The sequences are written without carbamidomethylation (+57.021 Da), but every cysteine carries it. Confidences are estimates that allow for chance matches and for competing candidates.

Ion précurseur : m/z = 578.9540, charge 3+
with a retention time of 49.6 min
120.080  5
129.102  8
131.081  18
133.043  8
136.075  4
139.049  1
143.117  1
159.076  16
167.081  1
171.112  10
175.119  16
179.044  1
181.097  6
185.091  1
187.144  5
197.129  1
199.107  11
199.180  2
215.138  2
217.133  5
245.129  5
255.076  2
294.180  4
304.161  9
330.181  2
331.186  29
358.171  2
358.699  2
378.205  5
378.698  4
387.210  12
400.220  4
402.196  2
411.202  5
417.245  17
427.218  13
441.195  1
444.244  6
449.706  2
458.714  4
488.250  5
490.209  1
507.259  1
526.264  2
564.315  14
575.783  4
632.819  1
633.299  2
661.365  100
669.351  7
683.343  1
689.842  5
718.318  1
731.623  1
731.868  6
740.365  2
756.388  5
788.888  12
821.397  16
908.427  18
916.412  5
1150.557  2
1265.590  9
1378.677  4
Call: ASPTLDK[GG]SCPFLER (99%)
PTMs: a diglycine remnant of ubiquitin on K7 | Calculated mass: 1733.8407 Da | Mass error: -0.3 ppm | Explained intensity: 82% | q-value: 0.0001 | Taxon: Mus musculus | Neutral mass: 1733.840 Da | Residues whose order the peaks leave open: A1-S2
Interpreted peaks: [(175.12, "y1"), (304.16, "y2"), (417.25, "y3"), (564.32, "y4"), (661.37, "y5"), (331.19, "y5++"), (821.40, "y6"), (411.20, "y6++"), (908.43, "y7"), (1150.56, "y8"), (575.78, "y8++"), (1265.59, "y9"), (633.30, "y9++"), (1378.68, "y10"), (689.84, "y10++"), (740.37, "y11++"), (788.89, "y12++"), (526.26, "y12+++"), (159.08, "b2"), (400.22, "y3-NH3"), (402.20, "y6-H2O++"), (131.08, "a2"), (167.08, "SP-H2O internal"), (171.11, "PT-CO internal"), (181.10, "PT-H2O internal"), (185.09, "SP internal"), (187.14, "TL-CO internal"), (197.13, "TL-H2O internal"), (199.11, "PT internal"), (215.14, "TL internal"), (217.13, "PF-CO internal"), (245.13, "PF internal"), (358.17, "DK[GG] internal"), (427.22, "PTLD internal"), (490.21, "K[GG]SC internal"), (669.35, "PTLDK[GG] internal"), (756.39, "PTLDK[GG]S internal"), (120.08, "Imm-F"), (133.04, "Imm-C(cam)")]

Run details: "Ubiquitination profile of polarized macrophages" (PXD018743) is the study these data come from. The sample was obtained from Mus musculus. Recorded for this sample: material: macrophages; treatment: interleukin-4; extract: K-ε-GG ubiquitin remnant peptide enrichment. Digest: trypsin. Acquisition: HCD on Q Exactive.